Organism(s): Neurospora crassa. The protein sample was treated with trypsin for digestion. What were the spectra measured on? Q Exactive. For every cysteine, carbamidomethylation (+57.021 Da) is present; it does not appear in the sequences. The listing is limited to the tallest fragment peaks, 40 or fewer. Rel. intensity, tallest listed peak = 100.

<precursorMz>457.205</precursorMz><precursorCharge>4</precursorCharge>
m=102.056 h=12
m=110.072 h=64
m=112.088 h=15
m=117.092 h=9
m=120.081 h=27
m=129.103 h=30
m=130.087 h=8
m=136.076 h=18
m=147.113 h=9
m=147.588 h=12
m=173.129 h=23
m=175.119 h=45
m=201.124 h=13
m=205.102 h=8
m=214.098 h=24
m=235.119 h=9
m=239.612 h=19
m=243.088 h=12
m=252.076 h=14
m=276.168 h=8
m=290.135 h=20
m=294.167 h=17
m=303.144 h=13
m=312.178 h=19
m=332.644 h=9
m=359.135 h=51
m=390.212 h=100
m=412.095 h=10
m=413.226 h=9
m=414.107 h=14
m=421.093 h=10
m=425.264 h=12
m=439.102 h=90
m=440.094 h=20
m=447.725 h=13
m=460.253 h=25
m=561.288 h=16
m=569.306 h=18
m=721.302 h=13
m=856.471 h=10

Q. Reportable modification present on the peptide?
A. Yes. The peptide carries the following: phosphorylation on S4.

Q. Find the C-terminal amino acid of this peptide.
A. That is arginine (R).

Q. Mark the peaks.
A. 102.056 [E immonium], 110.072 [H immonium], 112.088 [R-NH3 immonium], 136.076 [Y immonium], 147.588 [b2++], 175.119 [y1], 205.102 [b3++], 239.612 [b4-H3PO4++], 294.167 [b2], 332.644 [b6-H3PO4++], 390.212 [y6++], 447.725 [y7++], 460.253 [y4], 561.288 [y10++], 721.302 [b7-H3PO4]

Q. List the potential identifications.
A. {"RHDS[Phospho]EGGIDYRPTSR": "99%"}

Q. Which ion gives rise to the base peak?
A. m/z 390.212 is assigned as y6++, that is, the last 6 residues (YRPTSR), charge 2+.

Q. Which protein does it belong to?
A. Cytokinesis inhibitor byr4 (NCU01584, V5IR46), residues 651 to 665.